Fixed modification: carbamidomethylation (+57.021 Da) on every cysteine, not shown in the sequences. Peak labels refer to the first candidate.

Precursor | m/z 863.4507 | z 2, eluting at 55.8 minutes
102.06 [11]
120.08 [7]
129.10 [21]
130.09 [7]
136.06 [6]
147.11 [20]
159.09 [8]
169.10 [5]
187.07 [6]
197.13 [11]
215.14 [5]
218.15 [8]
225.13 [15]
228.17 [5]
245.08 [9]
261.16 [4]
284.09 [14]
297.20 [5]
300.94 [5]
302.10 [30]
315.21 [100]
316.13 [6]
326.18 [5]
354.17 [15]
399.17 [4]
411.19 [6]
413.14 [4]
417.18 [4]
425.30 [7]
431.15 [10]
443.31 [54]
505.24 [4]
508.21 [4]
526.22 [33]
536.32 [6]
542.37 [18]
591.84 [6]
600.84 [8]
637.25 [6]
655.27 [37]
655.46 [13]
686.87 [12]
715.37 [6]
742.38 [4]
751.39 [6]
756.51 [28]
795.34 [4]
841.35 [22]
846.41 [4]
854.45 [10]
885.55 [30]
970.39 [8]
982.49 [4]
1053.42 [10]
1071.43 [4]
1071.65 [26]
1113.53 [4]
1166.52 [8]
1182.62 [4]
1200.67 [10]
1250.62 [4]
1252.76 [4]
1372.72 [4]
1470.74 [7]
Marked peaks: 147.11: y_1 +K; 218.15: y_2 +A; 315.21: y_3 +P; 443.31: y_4 +K; 542.37: y_5 +V; 655.46: y_6 +L; 756.51: y_7 +T; 885.55: y_8 +E; 536.32: y_9 2+ +W; 1200.67: y_10 +E; 600.84: y_10 2+; 1372.72: y_12 +GD; 686.87: y_12 2+; 751.39: y_13 2+ +E; 225.13: b_2 +(pyro)-QL; 354.17: b_3 +E; 411.19: b_4 +G; 526.22: b_5 +D; 655.27: b_6 +E; 841.35: b_7 +W; 970.39: b_8 +E; 1071.43: b_9 +T; 129.10: y_1-H2O; 130.09: y_1-NH3; 297.20: y_3-H2O; 425.30: y_4-H2O; 591.84: y_10-H2O 2+; 742.38: y_13-H2O 2+; 508.21: b_5-H2O; 637.25: b_6-H2O; 1166.52: b_10-H2O; 197.13: a_2; 326.18: a_3; 854.45: p-H2O 2+; 169.10: internal-PA; 187.07: internal-EG; 215.14: internal-TL; 228.17: internal-VK; 245.08: internal-DE; 284.09: internal-EGD-H2O; 302.10: internal-EGD; 316.13: internal-EW; 399.17: internal-WET-H2O; 417.18: internal-WET; 431.15: internal-EGDE; 102.06: imm(E); 159.09: imm(W)
Possible sequences:
- (pyro)-QLEGDEWETLVKPAK | 0.99
Molecular formula: C78H120N18O26
Matched intensity: 86%
Source protein: S-adenosylmethionine:tRNA ribosyltransferase-isomerase (queA, A0A1D2KIQ1)
Species: Brochothrix thermosphacta
Observed mass: 1724.887 Da

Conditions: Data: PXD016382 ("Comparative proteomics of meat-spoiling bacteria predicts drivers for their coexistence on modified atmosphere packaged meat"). Protease for the digest: trypsin. Acquisition details: instrument Q Exactive HF-X, fragmentation HCD.